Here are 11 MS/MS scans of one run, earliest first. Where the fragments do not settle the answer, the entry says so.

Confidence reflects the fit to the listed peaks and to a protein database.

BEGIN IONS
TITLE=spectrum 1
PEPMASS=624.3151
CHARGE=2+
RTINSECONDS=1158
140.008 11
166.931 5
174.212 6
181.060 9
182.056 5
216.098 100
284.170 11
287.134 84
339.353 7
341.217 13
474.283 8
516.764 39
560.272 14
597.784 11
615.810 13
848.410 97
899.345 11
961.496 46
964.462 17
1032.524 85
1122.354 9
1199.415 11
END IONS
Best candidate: none found

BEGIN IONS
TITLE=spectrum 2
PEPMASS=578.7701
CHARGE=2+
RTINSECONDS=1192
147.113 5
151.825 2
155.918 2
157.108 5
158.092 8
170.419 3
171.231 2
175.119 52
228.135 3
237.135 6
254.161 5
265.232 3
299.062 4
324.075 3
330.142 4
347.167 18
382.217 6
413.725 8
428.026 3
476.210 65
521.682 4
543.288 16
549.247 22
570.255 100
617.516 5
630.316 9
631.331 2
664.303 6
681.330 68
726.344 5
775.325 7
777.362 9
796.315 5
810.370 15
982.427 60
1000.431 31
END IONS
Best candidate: RPQPSDEGDR
How sure: almost certain
Competing matches: nothing close
Ions assigned: y1-H2O = 157.108; y1-NH3 = 158.092; y1 = 175.119; b2-NH3 = 237.135; b2 = 254.161; y3-NH3 = 330.142; y3 = 347.167; b3 = 382.217; y4 = 476.210; parent-NH3++ = 570.255; b6-NH3 = 664.303; b6 = 681.330; y7 = 775.325; b7 = 810.370; b9 = 982.427; y9 = 1000.431

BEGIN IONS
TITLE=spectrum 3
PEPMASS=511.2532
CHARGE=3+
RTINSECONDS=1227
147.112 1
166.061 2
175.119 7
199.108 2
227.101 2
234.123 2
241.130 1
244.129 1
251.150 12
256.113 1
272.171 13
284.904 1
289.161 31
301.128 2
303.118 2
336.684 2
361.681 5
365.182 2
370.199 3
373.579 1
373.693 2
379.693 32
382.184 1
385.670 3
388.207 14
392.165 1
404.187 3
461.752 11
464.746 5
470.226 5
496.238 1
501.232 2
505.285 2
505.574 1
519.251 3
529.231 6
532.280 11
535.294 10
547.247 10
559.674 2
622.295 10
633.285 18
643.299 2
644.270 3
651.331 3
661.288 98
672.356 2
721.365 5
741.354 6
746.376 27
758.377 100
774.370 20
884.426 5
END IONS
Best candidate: RESSSNIPEKDNR
How sure: highly likely
Competing matches: nothing close
Ions assigned: y1 = 175.119; internal PE-CO = 199.108; internal PE = 227.101; internal KD = 244.129; y2 = 289.161; y6++ = 379.693; y3 = 404.187; internal PEKD = 470.226; parent-NH3+++ = 505.574; a5 = 519.251; b5-H2O = 529.231; y4 = 532.280; b5 = 547.247; b11++ = 622.295; b6 = 661.288; y6-NH3 = 741.354; a7 = 746.376; y6 = 758.377; b7 = 774.370

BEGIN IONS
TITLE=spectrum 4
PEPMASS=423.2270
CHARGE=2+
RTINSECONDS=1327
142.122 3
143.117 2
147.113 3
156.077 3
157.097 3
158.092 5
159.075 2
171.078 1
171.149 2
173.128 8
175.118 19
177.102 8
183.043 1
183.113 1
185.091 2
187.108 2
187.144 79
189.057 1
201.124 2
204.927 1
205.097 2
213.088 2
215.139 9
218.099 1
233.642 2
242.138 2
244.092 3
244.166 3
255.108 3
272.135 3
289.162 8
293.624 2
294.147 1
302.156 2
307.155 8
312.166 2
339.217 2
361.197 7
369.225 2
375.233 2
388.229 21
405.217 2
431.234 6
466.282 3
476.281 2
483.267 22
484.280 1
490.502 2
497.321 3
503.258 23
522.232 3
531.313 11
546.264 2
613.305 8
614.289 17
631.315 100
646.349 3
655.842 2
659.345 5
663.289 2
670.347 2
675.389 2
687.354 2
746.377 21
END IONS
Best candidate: TIQDVNR
How sure: highly likely
Competing matches: nothing close
Ions assigned: y1-NH3 = 158.092; y1 = 175.118; a2 = 187.144; b2 = 215.139; internal QD = 244.092; y2-NH3 = 272.135; y2 = 289.162; y5-H2O++ = 307.155; y3 = 388.229; y4 = 503.258; y5-H2O = 613.305; y5-NH3 = 614.289; y5 = 631.315

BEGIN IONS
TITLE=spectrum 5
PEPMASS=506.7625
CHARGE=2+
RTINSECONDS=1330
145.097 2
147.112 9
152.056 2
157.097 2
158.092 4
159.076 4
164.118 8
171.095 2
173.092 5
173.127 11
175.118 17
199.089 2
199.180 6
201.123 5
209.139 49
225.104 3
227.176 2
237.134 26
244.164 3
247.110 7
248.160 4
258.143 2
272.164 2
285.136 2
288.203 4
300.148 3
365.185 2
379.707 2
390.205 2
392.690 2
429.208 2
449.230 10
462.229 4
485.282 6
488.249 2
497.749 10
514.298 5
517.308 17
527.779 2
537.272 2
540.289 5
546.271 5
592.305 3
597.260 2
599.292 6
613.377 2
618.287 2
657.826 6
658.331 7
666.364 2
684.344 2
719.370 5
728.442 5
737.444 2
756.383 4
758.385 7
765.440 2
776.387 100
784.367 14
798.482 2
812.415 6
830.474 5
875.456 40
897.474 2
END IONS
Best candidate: HVGSDLTQR
How sure: more likely than not
Competing matches: nothing close
Ions assigned: internal VG = 157.097; y1-NH3 = 158.092; y1 = 175.118; a2 = 209.139; b2 = 237.134; y4 = 517.308; y6 = 719.370; y7 = 776.387; y8 = 875.456

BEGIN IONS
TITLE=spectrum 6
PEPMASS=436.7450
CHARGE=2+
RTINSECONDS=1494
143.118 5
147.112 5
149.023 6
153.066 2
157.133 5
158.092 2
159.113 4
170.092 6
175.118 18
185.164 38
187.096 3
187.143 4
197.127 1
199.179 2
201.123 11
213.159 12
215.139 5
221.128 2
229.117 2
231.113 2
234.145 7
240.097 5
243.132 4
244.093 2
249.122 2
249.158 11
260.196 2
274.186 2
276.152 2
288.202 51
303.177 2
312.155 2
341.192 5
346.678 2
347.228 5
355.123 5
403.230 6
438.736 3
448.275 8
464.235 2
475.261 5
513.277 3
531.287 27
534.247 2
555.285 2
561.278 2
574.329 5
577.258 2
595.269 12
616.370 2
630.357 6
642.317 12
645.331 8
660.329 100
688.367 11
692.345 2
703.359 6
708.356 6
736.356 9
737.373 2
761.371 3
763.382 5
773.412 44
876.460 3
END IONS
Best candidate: VLEQDIR
How sure: highly likely
Competing matches: nothing close
Ions assigned: y1-NH3 = 158.092; y1 = 175.118; a2 = 185.164; internal DI-CO = 201.123; b2 = 213.159; internal LE-CO = 215.139; internal DI = 229.117; internal LE = 243.132; internal QD = 244.093; y2 = 288.202; y3 = 403.230; y4-H2O = 513.277; y4 = 531.287; y5-H2O = 642.317; y5 = 660.329; y6 = 773.412

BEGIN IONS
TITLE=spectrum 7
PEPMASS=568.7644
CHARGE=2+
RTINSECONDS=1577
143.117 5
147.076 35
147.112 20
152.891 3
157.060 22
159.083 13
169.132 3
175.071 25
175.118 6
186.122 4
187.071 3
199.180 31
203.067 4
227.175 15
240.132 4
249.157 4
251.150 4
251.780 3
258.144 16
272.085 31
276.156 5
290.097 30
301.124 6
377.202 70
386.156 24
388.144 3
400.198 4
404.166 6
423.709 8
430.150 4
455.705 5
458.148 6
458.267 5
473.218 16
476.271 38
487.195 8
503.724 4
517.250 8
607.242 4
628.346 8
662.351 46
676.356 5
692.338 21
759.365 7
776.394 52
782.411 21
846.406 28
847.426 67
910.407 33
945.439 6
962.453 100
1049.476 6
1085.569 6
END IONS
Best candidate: unknown

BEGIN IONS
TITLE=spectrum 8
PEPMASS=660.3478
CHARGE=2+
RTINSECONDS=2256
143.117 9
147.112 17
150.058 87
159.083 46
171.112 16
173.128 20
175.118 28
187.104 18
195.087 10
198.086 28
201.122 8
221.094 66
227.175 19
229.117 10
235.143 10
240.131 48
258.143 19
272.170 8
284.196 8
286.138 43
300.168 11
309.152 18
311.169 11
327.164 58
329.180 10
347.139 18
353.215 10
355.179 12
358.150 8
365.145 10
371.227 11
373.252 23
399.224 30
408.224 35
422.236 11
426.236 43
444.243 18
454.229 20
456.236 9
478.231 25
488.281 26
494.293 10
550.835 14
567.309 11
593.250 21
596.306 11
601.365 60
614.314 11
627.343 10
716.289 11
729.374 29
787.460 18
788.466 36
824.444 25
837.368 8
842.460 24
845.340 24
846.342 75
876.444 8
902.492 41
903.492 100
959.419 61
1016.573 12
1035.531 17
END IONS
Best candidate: not identified

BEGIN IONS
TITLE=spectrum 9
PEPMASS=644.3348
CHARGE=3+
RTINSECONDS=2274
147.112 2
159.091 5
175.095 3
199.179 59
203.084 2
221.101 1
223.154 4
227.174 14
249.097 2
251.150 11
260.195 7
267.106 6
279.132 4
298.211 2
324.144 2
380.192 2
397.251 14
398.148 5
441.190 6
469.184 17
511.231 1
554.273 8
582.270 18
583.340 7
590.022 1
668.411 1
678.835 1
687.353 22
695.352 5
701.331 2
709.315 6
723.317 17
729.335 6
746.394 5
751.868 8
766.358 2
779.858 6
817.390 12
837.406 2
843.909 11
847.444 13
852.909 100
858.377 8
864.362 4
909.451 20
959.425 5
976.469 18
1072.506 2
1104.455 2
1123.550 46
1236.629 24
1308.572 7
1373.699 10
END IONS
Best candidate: LIAMEHLFETYWHLK
How sure: almost certain
Competing matches: nothing close
Ions assigned: y1 = 147.112; immonium W = 159.091; a2 = 199.179; internal AM = 203.084; internal HL-CO = 223.154; b2 = 227.174; internal EH-H2O = 249.097; internal HL = 251.150; y2 = 260.195; internal EH = 267.106; b3 = 298.211; internal WH = 324.144; internal EHL = 380.192; y3 = 397.251; internal MEH = 398.148; internal AMEH = 469.184; internal MEHL = 511.231; y10-NH3++ = 678.835; y10++ = 687.353; b6 = 695.352; y5 = 746.394; y11++ = 751.868; y12++ = 817.390; y13-H2O++ = 843.909; y6 = 847.444; y13++ = 852.909; y14++ = 909.451; y8 = 1123.550; y9 = 1236.629; y10 = 1373.699

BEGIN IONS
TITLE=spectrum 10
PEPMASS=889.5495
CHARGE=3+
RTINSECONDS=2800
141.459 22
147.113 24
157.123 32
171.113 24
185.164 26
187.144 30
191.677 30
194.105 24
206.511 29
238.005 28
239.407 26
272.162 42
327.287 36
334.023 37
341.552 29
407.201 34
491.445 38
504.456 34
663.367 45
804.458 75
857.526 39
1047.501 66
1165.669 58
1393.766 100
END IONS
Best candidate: not identified

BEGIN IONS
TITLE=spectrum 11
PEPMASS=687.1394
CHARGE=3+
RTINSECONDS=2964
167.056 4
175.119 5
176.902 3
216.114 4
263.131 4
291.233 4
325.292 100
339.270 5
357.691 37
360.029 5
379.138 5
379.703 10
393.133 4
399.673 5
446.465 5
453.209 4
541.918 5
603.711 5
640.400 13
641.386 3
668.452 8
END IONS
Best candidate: no confident match

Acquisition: The biological source of the sample is Arabidopsis thaliana. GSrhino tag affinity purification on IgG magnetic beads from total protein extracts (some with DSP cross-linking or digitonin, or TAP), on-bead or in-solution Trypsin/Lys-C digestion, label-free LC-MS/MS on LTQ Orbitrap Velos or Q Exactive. The proteins underwent trypsin digestion.